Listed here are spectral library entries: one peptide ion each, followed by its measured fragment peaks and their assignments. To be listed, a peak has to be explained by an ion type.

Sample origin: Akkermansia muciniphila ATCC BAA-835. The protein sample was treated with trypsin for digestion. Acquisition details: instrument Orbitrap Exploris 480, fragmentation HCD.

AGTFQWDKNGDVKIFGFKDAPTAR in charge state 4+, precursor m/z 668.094
BEGIN PEAKS
120.081|53% imm. F,
129.066|22% b2,
230.113|25% b3,
444.257|78% y4,
515.295|64% y5,
555.290|34% y10^2+,
611.833|48% y11^2+,
630.322|100% y6,
663.589|22% p-18^4+,
663.839|31% p-17^4+,
664.090|30% p-17^4+ 13C,
675.886|23% y12^2+,
722.370|45% y19^3+,
725.416|22% y13^2+,
758.420|22% y7,
814.093|33% y21^3+,
847.774|19% y22^3+,
866.772|20% y23^3+,
868.455|26% y16^2+,
962.511|26% y9,
1092.537|21% y10-17,
1109.576|24% y10,
1220.549|18% b11
END PEAKS
Confidence in the match: 99%